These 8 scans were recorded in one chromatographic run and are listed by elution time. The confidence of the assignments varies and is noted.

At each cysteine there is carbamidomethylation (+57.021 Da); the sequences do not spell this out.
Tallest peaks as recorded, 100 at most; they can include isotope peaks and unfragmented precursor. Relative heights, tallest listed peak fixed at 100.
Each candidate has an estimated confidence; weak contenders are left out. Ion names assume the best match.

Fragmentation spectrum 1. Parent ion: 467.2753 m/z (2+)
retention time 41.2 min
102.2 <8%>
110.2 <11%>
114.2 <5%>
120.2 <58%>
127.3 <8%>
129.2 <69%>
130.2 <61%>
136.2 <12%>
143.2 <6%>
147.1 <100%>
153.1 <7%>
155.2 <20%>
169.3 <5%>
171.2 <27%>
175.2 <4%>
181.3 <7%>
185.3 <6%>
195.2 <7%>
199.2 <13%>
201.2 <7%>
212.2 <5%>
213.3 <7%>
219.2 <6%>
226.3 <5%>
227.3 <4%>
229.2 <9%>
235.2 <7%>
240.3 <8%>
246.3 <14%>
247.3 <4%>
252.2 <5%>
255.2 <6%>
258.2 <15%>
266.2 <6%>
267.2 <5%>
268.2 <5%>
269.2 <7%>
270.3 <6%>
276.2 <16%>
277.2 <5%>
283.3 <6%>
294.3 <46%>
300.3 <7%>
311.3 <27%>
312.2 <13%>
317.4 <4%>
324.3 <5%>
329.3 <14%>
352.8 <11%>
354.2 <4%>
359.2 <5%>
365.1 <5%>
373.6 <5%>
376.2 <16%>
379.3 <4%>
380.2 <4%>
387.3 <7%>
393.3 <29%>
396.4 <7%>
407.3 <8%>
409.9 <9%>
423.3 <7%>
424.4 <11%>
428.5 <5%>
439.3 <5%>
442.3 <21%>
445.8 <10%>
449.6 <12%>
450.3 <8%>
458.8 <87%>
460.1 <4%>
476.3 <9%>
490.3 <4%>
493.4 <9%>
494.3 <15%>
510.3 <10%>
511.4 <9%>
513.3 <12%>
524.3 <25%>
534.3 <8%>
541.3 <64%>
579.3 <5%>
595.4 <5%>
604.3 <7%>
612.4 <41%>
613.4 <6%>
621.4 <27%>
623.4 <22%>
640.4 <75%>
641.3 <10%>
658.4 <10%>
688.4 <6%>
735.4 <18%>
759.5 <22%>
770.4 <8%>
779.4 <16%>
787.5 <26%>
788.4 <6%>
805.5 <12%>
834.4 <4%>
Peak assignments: 147.1 [y1] | 276.2 [y2] | 423.3 [y3] | 510.3 [y4] | 623.4 [y5] | 779.4 [y7] | 155.2 [b1] | 212.2 [b2] | 311.3 [b3] | 424.4 [b4] | 658.4 [b6] | 787.5 [b7] | 129.2 [y1-H2O] | 258.2 [y2-H2O] | 195.2 [b2-NH3] | 294.3 [b3-NH3] | 407.3 [b4-NH3] | 493.4 [b5-H2O] | 494.3 [b5-NH3] | 640.4 [b6-H2O] | 770.4 [b7-NH3] | 283.3 [a3] | 396.4 [a4] | 759.5 [a7] | 120.2 [imm(F)] | 641.3 [b6-H2O isotope] | 788.4 [b7 isotope]
Plausible peptides:
* (+26.02)-KGVISFEK: 90%
Monoisotopic mass: 932.5331 Da
Intensity explained: 42%
Precursor neutral mass: 932.536 Da

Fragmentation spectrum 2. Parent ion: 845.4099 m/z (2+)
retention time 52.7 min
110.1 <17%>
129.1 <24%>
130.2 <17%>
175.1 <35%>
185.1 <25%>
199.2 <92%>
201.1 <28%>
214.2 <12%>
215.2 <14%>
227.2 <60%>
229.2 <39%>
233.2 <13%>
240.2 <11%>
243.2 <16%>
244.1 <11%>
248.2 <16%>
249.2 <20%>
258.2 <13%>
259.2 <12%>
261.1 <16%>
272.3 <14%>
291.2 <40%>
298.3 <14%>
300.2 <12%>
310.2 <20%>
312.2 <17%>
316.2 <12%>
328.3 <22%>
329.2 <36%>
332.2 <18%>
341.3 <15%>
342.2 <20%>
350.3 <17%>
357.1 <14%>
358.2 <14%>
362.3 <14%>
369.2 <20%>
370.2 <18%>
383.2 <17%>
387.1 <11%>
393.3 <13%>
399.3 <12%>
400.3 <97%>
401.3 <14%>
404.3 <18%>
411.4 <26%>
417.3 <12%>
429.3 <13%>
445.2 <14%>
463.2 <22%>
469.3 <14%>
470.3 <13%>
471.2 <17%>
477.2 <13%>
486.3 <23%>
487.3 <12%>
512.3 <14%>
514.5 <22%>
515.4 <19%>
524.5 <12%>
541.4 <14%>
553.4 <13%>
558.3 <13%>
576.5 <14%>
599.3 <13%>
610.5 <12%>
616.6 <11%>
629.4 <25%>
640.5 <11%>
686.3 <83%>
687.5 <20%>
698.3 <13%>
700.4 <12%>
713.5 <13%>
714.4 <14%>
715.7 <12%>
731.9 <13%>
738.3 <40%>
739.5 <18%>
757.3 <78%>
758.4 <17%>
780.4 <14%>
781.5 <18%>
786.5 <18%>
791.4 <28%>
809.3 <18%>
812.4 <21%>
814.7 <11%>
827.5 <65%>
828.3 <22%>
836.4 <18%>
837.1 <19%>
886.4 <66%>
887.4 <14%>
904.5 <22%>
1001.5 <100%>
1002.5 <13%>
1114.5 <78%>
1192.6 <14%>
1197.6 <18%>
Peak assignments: 175.1 [y1] | 272.3 [y2] | 329.2 [y3] | 400.3 [y4] | 629.4 [y6] | 686.3 [y7] | 757.3 [y8] | 886.4 [y9] | 1001.5 [y10] | 1114.5 [y11] | 227.2 [b2] | 328.3 [b3] | 429.3 [b4] | 576.5 [b5] | 312.2 [y3-NH3] | 383.2 [y4-NH3] | 310.2 [b3-H2O] | 558.3 [b5-H2O] | 786.5 [b7-H2O] | 199.2 [a2] | 300.2 [a3] | 836.4 [precursor-H2O^2] | 687.5 [y7 isotope] | 758.4 [y8 isotope] | 887.4 [y9 isotope] | 1002.5 [y10 isotope]
Plausible peptides:
* LITTM(+15.99)LDEAGNN(+0.98)AGPR: 70%
* LITTM(+15.99)LDEAGN(+0.98)NAGPR: 25%
The fragments leave the site open.
Taxon: Salmonella phage
Precursor neutral mass: 1688.805 Da

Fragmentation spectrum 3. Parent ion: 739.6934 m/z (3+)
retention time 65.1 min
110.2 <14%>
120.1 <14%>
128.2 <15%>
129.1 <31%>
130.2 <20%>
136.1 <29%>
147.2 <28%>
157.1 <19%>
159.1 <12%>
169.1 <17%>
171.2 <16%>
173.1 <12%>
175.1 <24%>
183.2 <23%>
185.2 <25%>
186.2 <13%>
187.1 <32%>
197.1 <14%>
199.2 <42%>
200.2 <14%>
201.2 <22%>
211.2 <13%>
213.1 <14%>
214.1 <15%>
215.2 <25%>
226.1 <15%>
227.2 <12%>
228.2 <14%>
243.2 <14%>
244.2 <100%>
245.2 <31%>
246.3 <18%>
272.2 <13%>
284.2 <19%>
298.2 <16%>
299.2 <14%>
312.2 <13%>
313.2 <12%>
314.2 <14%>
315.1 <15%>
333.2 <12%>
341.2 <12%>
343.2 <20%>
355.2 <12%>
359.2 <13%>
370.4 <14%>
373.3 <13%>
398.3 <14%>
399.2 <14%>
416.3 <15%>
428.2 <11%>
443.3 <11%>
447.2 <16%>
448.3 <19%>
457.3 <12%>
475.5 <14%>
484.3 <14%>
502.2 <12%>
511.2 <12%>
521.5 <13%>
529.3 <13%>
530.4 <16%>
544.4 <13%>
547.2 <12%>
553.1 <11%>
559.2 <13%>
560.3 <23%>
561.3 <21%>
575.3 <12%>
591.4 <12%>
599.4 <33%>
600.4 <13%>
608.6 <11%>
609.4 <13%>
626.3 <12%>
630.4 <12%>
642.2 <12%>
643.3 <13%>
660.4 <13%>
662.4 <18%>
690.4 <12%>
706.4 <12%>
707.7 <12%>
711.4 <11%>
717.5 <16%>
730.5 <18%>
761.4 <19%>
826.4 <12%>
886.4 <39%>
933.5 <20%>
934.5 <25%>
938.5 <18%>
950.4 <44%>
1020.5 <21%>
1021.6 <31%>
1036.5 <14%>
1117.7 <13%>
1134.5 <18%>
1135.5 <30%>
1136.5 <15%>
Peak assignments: no assignments
Plausible peptides: unknown
Precursor neutral mass: 2216.058 Da

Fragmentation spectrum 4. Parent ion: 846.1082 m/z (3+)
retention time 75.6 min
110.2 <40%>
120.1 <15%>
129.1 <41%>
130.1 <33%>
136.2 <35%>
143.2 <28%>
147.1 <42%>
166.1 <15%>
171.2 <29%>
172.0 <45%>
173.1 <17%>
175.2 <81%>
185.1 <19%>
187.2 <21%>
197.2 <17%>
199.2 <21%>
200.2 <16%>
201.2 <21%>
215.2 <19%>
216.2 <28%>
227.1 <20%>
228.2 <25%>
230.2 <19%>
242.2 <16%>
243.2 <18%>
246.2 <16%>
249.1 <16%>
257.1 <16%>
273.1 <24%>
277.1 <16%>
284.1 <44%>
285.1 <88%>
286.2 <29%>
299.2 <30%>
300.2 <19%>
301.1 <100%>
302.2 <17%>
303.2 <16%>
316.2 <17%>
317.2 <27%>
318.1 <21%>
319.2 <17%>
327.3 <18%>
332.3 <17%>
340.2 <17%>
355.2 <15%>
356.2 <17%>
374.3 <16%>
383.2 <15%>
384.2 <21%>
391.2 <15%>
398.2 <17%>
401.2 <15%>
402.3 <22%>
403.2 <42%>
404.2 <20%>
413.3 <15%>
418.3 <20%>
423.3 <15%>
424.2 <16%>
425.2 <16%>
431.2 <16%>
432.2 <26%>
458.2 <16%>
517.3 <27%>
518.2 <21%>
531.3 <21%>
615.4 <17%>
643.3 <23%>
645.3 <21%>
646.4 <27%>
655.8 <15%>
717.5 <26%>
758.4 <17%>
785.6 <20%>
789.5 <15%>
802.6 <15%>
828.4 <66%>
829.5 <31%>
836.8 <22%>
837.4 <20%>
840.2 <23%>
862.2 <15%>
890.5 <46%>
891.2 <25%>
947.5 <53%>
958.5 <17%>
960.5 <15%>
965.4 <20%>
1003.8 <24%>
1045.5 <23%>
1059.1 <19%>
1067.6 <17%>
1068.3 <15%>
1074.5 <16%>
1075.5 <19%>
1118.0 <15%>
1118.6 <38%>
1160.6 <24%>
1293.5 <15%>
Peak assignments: 175.2 [y1] | 403.2 [y3] | 862.2 [y14^2] | 890.5 [y15^2] | 947.5 [y16^2] | 1118.0 [y19^2] | 301.1 [b2] | 643.3 [b5] | 384.2 [b3-H2O] | 374.3 [a3] | 273.1 [a2 or y2-NH3] | 402.3 [b3 or y6^2] | 110.2 [imm(H)] | 136.2 [imm(Y)]
Plausible peptides:
* YHTQLLGQMPLHISLREDLDR selected as M+1: 80%
Precursor neutral mass: 2535.303 Da (M+1 peak)

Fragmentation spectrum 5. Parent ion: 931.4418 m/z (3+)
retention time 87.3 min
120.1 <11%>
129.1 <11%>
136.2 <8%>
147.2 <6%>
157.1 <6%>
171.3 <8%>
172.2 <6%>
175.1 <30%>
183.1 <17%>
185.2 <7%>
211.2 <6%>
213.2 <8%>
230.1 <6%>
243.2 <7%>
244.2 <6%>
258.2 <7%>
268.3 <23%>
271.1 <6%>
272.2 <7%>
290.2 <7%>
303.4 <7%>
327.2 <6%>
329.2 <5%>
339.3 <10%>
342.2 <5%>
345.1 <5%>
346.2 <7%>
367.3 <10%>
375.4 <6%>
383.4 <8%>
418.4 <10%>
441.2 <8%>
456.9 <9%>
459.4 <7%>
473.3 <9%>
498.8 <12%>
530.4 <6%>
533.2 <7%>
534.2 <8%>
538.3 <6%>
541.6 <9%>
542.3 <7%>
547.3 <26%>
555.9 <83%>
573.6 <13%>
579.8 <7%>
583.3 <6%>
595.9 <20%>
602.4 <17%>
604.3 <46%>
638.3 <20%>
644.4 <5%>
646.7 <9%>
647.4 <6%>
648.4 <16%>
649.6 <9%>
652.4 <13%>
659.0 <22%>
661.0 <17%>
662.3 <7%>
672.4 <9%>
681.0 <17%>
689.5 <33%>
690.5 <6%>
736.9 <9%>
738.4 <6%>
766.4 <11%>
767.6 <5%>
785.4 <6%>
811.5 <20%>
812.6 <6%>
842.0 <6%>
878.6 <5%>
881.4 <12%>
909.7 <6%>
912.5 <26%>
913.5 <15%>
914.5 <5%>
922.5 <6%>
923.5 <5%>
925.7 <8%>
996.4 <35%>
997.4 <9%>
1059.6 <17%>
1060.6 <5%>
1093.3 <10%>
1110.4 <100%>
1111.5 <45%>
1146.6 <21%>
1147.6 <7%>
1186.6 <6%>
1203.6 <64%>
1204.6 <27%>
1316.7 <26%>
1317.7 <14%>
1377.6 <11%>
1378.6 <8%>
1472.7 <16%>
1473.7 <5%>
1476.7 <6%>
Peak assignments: 175.1 [y1] | 290.2 [y2] | 418.4 [y3] | 547.3 [y4] | 648.4 [y5] | 811.5 [y6] | 912.5 [y7] | 456.9 [y7^2] | 1059.6 [y8] | 1146.6 [y9] | 1203.6 [y10] | 602.4 [y10^2] | 1316.7 [y11] | 659.0 [y11^2] | 1472.7 [y13] | 736.9 [y13^2] | 842.0 [y15^2] | 346.2 [b2] | 638.3 [b4] | 766.4 [b5] | 881.4 [b6] | 441.2 [b6^2] | 996.4 [b7] | 498.8 [b7^2] | 1110.4 [b8] | 555.9 [b8^2] | 604.3 [b9^2] | 661.0 [b10^2] | 1377.6 [b11] | 689.5 [b11^2] | 1476.7 [b12] | 272.2 [y2-H2O] | 1186.6 [y10-NH3] | 329.2 [b2-NH3] | 120.1 [imm(F)] | 136.2 [imm(Y)] | 767.6 [b5 isotope] | 812.6 [y6 isotope] | 913.5 [y7 isotope] | 997.4 [b7 isotope] | 1060.6 [y8 isotope] | 1111.5 [b8 isotope] | 1147.6 [y9 isotope] | 1204.6 [y10 isotope] | 1317.7 [y11 isotope] | 1378.6 [b11 isotope] | 1473.7 [y13 isotope]
Plausible peptides:
* (+26.02)-YRYEQDDNPLGVIGSFTYTEKDR: 85%
Monoisotopic mass: 2791.3089 Da
Intensity explained: 68%
Precursor neutral mass: 2791.304 Da

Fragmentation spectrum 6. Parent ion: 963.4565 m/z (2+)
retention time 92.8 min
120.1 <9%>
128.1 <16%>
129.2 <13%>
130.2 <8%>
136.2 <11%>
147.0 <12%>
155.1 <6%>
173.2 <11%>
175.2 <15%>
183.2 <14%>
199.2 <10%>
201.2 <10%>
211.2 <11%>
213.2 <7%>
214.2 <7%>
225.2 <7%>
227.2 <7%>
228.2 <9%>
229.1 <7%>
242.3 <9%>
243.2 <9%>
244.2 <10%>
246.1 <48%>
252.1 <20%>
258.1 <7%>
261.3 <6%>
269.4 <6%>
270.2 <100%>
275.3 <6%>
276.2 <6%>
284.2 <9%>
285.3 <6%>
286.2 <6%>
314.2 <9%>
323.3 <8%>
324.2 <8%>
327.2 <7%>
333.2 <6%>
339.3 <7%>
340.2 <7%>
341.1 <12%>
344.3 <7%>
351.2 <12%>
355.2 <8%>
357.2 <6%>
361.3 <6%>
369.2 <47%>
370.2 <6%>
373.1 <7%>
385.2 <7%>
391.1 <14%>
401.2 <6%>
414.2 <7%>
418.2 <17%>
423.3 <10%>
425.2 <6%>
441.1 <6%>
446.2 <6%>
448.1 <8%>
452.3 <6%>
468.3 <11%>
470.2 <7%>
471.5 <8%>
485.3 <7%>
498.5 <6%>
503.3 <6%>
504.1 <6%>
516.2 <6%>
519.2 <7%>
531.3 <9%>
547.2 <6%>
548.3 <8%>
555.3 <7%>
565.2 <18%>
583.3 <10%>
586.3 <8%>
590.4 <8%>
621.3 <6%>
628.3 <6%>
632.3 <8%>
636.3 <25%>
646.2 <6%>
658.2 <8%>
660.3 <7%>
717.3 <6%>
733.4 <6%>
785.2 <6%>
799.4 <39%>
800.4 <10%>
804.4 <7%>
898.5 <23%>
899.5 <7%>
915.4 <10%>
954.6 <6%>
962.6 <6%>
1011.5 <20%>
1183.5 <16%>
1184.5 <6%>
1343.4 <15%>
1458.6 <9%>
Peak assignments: 175.2 [y1] | 246.1 [y2] | 361.3 [y3] | 418.2 [y4] | 636.3 [y6] | 799.4 [y7] | 898.5 [y8] | 1011.5 [y9] | 1183.5 [y11] | 1343.4 [y12] | 1458.6 [y13] | 270.2 [b2] | 369.2 [b3] | 468.3 [b4] | 583.3 [b5] | 800.4 [b7] | 915.4 [b8] | 228.2 [y2-H2O] | 401.2 [y4-NH3] | 547.2 [y5-H2O] | 548.3 [y5-NH3] | 252.1 [b2-H2O] | 351.2 [b3-H2O] | 128.1 [a1] | 242.3 [a2] | 341.1 [a3] | 555.3 [a5] | 565.2 [y5 or b5-H2O] | 954.6 [precursor-H2O^2] | 120.1 [imm(F)] | 136.2 [imm(Y)] | 370.2 [b3 isotope] | 899.5 [y8 isotope] | 1184.5 [y11 isotope]
Plausible peptides:
* (+42.01)-LNVVDCGDLVYAFGDAR: 85%
Monoisotopic mass: 1924.8989 Da
Intensity explained: 54%
Precursor neutral mass: 1924.898 Da

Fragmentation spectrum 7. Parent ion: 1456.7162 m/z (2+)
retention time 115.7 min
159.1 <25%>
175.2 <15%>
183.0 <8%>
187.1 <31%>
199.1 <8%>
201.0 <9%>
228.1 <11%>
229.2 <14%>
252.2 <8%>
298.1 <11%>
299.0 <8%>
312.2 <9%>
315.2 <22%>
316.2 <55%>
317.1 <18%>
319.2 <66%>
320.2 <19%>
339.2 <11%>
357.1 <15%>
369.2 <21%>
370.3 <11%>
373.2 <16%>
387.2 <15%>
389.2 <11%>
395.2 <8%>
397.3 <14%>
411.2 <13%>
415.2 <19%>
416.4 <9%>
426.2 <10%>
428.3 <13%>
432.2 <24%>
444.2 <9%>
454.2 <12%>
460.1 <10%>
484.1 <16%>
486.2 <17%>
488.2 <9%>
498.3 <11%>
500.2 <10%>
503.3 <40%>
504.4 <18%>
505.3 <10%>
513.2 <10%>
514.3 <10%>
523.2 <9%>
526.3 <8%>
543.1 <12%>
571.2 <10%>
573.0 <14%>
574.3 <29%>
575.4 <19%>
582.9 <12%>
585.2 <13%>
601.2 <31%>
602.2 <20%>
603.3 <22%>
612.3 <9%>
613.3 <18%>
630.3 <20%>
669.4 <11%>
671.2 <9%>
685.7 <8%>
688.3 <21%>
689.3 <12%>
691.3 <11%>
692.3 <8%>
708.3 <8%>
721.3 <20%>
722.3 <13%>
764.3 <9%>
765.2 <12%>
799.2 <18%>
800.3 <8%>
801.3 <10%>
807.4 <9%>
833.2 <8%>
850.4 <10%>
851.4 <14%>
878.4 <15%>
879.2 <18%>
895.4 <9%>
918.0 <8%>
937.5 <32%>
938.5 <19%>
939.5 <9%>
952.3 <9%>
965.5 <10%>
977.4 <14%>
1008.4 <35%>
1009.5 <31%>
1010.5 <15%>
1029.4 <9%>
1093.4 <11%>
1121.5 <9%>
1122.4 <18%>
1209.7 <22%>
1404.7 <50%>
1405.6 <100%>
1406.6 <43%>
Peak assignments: 175.2 [y1] | 319.2 [y3] | 432.2 [y4] | 503.3 [y5] | 574.3 [y6] | 721.3 [y7] | 850.4 [y8] | 937.5 [y9] | 1008.4 [y10] | 1121.5 [y11] | 1404.7 [y14] | 187.1 [b2] | 316.2 [b3] | 415.2 [b4] | 543.1 [b5] | 630.3 [b6] | 298.1 [b3-H2O] | 397.3 [b4-H2O] | 526.3 [b5-NH3] | 612.3 [b6-H2O] | 613.3 [b6-NH3] | 159.1 [a2] | 387.2 [a4] | 504.4 [y5 isotope] | 938.5 [y9 isotope]
Plausible peptides:
* SVEVQSPDCLDYLPVSIASEFAAIGSR selected as M+2: 99%
Monoisotopic mass: 2909.4117 Da
Intensity explained: 36%
Taxon: Salmonella phage
Precursor neutral mass: 2911.418 Da (M+2 peak)

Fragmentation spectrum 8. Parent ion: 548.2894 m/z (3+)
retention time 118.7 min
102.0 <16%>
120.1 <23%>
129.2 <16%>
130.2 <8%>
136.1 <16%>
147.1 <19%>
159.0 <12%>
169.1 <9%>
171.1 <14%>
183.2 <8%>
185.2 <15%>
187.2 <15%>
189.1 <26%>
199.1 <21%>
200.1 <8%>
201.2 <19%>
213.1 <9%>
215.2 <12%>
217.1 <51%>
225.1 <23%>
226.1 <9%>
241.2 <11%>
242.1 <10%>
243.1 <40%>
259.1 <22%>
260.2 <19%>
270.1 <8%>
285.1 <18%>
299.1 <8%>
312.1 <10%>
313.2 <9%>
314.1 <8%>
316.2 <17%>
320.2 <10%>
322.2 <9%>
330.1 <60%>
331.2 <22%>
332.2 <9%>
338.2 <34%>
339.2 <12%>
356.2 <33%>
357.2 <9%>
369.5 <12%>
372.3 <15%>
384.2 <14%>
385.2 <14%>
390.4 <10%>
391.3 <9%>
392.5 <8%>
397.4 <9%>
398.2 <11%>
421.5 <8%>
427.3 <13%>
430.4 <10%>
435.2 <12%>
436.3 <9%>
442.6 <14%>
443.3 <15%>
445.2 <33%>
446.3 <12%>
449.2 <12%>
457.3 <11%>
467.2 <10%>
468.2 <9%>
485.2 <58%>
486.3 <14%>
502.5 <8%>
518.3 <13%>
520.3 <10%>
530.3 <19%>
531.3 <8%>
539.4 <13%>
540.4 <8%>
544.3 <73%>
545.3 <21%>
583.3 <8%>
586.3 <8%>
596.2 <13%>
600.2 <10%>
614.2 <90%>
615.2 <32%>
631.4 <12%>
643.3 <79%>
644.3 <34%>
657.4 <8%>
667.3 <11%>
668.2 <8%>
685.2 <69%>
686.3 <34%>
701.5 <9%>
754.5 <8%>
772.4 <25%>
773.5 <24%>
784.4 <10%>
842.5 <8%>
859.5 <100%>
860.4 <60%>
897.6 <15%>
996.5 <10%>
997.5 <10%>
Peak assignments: no assignments
Plausible peptides: no confident match
Precursor neutral mass: 1641.846 Da

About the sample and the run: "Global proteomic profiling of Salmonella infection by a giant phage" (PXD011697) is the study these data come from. Species: Salmonella phage SPN3US. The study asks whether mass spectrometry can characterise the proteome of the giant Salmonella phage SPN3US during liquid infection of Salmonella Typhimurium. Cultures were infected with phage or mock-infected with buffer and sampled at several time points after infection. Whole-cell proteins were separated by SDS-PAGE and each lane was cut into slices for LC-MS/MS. Cells pelleted, boiled in SDS buffer, separated on 12% SDS-PAGE, each lane cut into six slices, reduced (TCEP), alkylated (iodoacetamide), trypsin digested in gel; HPLC-ESI-MS/MS on Orbitrap Fusion Lumos. Sample conditions: material: cells; medium: M9CA medium with glucose. Peptides were produced with trypsin as the protease. Acquisition instrument: Orbitrap Fusion Lumos. Expect fragment mass errors of up to 0.5 m/z.